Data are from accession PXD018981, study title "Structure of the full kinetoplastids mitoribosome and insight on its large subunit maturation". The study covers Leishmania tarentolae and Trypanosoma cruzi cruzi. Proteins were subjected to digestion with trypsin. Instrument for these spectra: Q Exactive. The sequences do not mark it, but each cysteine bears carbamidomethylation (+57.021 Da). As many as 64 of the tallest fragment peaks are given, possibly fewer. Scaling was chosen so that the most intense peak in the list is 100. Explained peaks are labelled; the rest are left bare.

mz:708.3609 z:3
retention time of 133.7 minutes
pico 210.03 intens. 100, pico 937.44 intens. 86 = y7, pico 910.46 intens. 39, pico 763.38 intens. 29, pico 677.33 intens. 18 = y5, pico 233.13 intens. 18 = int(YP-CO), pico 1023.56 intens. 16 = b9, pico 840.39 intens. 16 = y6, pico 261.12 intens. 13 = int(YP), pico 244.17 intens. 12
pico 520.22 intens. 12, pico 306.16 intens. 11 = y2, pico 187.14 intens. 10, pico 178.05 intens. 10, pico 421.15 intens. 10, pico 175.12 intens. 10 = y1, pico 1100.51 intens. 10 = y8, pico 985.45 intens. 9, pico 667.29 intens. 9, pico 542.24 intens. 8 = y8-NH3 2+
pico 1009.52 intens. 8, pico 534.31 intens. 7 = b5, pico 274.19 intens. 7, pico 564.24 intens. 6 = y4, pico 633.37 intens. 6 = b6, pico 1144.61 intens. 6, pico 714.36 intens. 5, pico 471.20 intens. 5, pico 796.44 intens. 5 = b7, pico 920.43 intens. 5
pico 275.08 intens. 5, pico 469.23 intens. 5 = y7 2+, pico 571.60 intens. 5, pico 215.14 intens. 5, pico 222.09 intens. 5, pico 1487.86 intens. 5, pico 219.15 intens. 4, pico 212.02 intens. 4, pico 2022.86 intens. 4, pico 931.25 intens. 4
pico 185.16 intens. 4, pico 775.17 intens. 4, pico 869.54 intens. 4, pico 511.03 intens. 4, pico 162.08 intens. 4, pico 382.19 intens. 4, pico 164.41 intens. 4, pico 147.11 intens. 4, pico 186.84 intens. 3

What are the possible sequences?
1) VPHSLVYNIYPYLEEMR (prob. 0.99)

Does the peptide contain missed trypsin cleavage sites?
No, none.

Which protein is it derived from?
Uncharacterized protein (LtaPh_3618400, A0A640KW77, Leishmania tarentolae), residues 292 to 308.

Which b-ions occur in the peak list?
b5, b6, b7 and b9.

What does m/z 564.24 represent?
The signal at m/z 564.24 corresponds to y4, namely the last 4 residues (EEMR), charge 1+.